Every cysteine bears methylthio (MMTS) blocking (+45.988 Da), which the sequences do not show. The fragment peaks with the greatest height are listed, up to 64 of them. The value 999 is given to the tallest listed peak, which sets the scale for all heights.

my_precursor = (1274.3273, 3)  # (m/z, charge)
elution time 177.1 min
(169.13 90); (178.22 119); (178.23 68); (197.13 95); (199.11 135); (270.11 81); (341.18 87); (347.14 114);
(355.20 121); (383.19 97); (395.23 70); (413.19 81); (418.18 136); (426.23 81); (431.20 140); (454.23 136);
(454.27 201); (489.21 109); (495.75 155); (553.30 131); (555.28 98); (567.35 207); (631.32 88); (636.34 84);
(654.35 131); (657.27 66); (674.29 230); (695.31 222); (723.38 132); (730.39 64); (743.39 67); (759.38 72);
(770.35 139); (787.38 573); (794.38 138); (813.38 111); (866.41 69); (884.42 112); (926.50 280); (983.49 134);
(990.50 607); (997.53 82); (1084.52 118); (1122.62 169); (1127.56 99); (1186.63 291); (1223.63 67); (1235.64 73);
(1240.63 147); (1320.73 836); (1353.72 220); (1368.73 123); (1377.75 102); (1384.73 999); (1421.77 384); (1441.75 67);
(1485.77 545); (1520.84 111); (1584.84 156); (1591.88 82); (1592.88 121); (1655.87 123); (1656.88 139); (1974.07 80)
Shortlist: {"AM(ox)QAAGQIPATALLPTMTPDGLAVTPTPVPVVGSQM(ox)TR": "90%"}
Mods: oxidation on M2 and oxidation on M36; Monoisotopic mass: 3819.9573 Da; Mass error: +0.7 ppm; Explained intensity: 85%; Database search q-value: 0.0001
Annotation:
- int. PV-CO, 169.13
- int. PV, 197.13
- int. PT, 199.11
- int. PDG, 270.11
- int. PATA, 341.18
- b3, 347.14
- int. PDGL, 383.19
- int. PTPV, 395.23
- b4, 418.18
- int. PTMT, 431.20
- int. PDGLA, 454.23
- int. PATAL, 454.27
- b5, 489.21
- y9²⁺, 495.75
- int. PDGLAV, 553.30
- int. PATALL, 567.35
- y6-CH4SO, 631.32
- b7-NH3, 657.27
- b7, 674.29
- y6, 695.31
- b8-CH4SO, 723.38
- y7-CH4SO, 730.39
- y14²⁺, 743.39
- a8, 759.38
- b8-NH3, 770.35
- b8, 787.38
- y7, 794.38
- b9-H2O, 866.41
- b9, 884.42
- y9-CH4SO, 926.50
- y9, 990.50
- y11-CH4SO, 1122.62
- b12, 1127.56
- y11, 1186.63
- b13, 1240.63
- y13-CH4SO, 1320.73
- b14, 1353.72
- y13, 1384.73
- y14-CH4SO, 1421.77
- y14, 1485.77
- y15-CH4SO, 1520.84
- y15, 1584.84
- y16-CH4SO, 1591.88
- y16-CH4SO iso1, 1592.88
- y16, 1655.87
- y16 iso1, 1656.88
- y20-CH4SO, 1974.07

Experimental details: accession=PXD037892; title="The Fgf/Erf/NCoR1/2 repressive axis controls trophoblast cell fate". Species: Mus musculus. Conditions of this sample: strain: TSGFP trophoblast stem cell line; material: trophoblast stem cells; genotype: Tbl1x-3xFlag overexpression; treatment: PD0325901; dose: 3 µM; extract: anti-FLAG co-immunoprecipitation of nuclear extract, on-bead digest; method: Orbitrap Fusion Lumos. Peptides were produced with trypsin as the protease. Fragmentation method: HCD.